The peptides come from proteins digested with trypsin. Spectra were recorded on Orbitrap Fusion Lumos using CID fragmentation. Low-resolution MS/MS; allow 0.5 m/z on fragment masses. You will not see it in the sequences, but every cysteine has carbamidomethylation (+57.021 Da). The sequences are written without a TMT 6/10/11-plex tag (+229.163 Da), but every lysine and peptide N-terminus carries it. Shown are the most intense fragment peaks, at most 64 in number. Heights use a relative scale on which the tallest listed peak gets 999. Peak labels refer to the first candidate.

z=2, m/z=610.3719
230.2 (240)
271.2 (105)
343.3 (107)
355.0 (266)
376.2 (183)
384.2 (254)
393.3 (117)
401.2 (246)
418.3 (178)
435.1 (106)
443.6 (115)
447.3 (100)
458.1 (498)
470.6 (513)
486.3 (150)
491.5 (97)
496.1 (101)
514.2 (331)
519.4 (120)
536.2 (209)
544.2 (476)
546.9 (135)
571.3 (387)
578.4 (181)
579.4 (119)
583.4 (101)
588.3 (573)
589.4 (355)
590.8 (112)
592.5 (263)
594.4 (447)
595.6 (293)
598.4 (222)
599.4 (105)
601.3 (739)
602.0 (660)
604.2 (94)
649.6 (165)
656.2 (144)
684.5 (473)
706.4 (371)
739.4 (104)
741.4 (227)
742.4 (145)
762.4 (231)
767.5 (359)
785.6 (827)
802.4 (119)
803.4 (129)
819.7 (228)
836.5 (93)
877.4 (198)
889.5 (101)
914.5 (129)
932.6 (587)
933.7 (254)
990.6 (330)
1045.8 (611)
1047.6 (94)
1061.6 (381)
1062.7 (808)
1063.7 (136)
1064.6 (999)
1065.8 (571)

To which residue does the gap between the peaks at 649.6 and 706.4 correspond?
That is a gap of 56.8, so it matches glycine (G) (residue mass 57.0).

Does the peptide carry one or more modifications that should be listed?
No, there is none to report.

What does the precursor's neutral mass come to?
It comes to 1218.729 Da, via (m/z − 1.00728) × 2.

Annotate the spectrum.
| m/z | ion |
|---|---|
| 435.1 | y3 +FLR |
| 536.2 | y4 +T |
| 649.6 | y5 +L |
| 706.4 | y6 +G |
| 819.7 | y7 +L |
| 401.2 | b2 +GN |
| 514.2 | b3 +L |
| 571.3 | b4 +G |
| 684.5 | b5 +L |
| 785.6 | b6 +T |
| 932.6 | b7 +F |
| 1045.8 | b8 +L |
| 271.2 | y2-NH3 |
| 418.3 | y3-NH3 |
| 384.2 | b2-NH3 |
| 767.5 | b6-H2O |
| 914.5 | b7-H2O |
| 486.3 | a3 |
| 601.3 | precursor-H2O++ |

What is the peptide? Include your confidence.
1. GNLGLTFLR [confident, 99%]

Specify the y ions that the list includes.
y3, y4, y5, y6 and y7.

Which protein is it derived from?
N-acetylmuramoyl-L-alanine amidase (PGLYRP2, Q96PD5), residues 225 to 233.